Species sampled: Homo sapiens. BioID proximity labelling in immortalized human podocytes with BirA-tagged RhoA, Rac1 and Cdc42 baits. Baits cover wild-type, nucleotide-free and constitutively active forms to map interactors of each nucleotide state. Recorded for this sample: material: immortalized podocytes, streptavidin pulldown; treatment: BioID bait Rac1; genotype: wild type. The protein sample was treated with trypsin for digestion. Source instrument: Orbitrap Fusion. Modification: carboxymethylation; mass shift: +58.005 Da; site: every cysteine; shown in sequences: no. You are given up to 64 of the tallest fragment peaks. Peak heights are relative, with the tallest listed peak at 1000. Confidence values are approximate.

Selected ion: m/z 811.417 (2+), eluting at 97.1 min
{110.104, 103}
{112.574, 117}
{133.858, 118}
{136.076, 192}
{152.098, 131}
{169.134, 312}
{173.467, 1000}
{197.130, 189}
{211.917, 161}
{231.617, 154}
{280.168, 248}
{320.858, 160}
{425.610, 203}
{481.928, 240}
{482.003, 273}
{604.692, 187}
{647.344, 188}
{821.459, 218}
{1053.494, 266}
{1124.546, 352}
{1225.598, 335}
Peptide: LSPVTACAGQTLQFK (prob. 90%)
Mods: only the fixed ones
Calculated mass: 1620.8181 Da
Explained intensity: 28%
Backbone bonds with an ion: 4 of 14
Species: Homo sapiens
Observed mass: 1620.819 Da
Order not shown by the fragments: L1-V4, C7-A8, G9-K15
Identified fragments:
1124.546 → y10
1225.598 → y11
1053.494 → y9
280.168 → b3-18
821.459 → y7